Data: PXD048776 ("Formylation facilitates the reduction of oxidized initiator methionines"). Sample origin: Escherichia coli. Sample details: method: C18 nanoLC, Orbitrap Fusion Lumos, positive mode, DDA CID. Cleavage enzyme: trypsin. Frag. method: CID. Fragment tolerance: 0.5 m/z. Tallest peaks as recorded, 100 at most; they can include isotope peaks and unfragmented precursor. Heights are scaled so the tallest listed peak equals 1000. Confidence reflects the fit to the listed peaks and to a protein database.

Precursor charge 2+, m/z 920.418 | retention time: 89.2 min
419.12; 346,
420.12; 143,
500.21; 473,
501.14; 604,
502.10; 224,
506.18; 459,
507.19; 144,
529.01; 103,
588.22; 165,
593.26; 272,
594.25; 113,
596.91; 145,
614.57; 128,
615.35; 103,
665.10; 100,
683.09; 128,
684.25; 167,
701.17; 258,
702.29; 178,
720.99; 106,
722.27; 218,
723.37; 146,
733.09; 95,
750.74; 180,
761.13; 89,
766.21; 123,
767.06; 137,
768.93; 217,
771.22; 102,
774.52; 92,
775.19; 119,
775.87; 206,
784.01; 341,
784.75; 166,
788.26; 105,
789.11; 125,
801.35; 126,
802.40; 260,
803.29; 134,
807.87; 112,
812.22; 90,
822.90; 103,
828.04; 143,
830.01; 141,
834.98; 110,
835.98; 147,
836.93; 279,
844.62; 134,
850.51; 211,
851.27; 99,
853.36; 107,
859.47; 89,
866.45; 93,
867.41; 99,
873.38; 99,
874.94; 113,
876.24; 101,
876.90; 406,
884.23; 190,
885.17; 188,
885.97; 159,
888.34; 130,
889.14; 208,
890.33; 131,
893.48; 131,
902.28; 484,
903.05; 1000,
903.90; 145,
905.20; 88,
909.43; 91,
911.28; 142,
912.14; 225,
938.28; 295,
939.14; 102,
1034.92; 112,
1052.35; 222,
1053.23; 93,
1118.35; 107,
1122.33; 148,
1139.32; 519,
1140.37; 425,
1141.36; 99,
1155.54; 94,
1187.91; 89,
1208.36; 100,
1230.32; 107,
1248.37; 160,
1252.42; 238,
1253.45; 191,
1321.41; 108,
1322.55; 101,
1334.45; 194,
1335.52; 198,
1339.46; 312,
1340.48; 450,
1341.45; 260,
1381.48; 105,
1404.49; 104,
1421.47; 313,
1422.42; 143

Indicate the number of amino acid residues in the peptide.
The peptide has 15 residues.

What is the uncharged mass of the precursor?
Neutral mass = 2 × (m/z − 1.00728) = 1838.821 Da.

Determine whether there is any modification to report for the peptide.
Modifications to report: none.

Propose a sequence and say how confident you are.
SWWQLSNSEESSPFR
Confidence in the match: 0.99
Competing matches: nothing close

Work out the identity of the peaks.
* 1139.32 = y10
* 902.28 = b7
* 506.18 = y4
* 1140.37 = y10 M+1
* 876.90 = y14²⁺
* 419.12 = y3
* 784.01 = y13²⁺
* 1421.47 = b12
* 938.28 = y8
* 593.26 = y5
* 701.17 = b5
* 1252.42 = y11
* 1052.35 = y9
* 722.27 = y6
* 1335.52 = b11 M+1
* 1334.45 = b11
* 1253.45 = y11 M+1
* 684.25 = b5-NH3
* 588.22 = b4
* 1122.33 = y10-NH3
* 507.19 = y4 M+1
* 1422.42 = b12 M+1
* 911.28 = prec-H2O²⁺
* 594.25 = y5 M+1
* 1118.35 = b9
* 788.26 = b6
* 1404.49 = b12-NH3
* 939.14 = y8 M+1
* 771.22 = b6-NH3
* 851.27 = y7
* 1053.23 = y9 M+1

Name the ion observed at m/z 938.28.
The peak at m/z 938.28 belongs to y8, i.e. the last 8 residues (SEESSPFR), charge 1+.